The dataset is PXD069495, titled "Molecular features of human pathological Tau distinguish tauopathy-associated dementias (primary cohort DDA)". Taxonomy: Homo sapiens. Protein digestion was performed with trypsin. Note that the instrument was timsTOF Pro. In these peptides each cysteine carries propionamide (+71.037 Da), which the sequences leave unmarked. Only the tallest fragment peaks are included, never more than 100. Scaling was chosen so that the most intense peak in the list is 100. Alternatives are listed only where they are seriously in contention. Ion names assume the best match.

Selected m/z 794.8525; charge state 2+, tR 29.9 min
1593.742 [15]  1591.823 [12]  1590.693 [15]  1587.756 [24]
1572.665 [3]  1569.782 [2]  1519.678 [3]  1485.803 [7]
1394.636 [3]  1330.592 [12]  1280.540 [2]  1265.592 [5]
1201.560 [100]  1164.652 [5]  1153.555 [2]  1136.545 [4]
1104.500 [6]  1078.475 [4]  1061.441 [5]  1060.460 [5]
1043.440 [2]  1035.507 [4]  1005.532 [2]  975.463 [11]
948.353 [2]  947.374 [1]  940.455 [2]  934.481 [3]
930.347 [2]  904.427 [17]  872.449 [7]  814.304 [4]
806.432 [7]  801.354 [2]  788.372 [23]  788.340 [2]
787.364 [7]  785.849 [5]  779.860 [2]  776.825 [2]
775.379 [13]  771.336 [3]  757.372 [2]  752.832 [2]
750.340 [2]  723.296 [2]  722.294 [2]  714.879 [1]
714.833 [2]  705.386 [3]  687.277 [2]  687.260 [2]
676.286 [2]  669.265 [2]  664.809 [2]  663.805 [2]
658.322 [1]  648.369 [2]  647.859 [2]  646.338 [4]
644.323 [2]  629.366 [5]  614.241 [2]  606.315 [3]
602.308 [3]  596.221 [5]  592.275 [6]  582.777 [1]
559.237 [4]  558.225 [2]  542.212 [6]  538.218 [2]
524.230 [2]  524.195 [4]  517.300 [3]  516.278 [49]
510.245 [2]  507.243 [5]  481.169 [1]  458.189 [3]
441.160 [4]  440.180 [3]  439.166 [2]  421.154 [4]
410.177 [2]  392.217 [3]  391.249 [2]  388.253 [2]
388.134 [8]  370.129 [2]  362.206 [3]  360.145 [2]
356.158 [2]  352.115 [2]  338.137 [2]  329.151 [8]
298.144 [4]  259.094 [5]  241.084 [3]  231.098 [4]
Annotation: 388.253 is y4, 517.300 is y5, 646.338 is y6, 775.379 is y7, 904.427 is y8, 975.463 is y9, 1104.500 is y10, 1201.560 is y11, 1330.592 is y12, 259.094 is b2, 388.134 is b3, 614.241 is b5, 814.304 is b7, 757.372 is y7-H2O, 592.275 is y11-H2O++, 241.084 is b2-H2O, 370.129 is b3-H2O, 596.221 is b5-H2O, 231.098 is a2, 360.145 is a3, 785.849 is precursor-H2O++
Proposed sequence: EEEPEAEEEEVAAK
Estimated confidence: 99%
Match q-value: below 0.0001
Species: Homo sapiens
Measured neutral mass: 1587.690 Da